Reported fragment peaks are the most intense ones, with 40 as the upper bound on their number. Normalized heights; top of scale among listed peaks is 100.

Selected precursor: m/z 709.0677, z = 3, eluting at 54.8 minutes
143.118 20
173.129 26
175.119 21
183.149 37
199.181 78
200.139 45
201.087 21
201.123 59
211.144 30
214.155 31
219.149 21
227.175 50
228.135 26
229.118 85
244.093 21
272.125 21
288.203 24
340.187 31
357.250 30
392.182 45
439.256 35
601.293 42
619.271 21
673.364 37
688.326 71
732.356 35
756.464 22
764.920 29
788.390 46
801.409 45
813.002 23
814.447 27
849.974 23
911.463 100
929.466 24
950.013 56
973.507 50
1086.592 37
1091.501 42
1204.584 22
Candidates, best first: {"AGDEQLNLFRFPPLVAPIK": "low, 60%", "something unlisted": "low, 40%"}
Assignments: {"244.09": "b3", "357.25": "y3", "756.46": "y13 2+", "813.00": "y14 2+"}

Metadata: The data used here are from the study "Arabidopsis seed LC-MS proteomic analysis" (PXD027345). The origin of the sample is Arabidopsis thaliana. Conditions of this sample: strain: Columbia-0; material: germinating seeds; genotype: wild type; extract: total protein, chloroform/methanol precipitation, tryptic digest. The protease used was trypsin. The peptide ions were fragmented by HCD; the mass spectrometer was Q Exactive HF.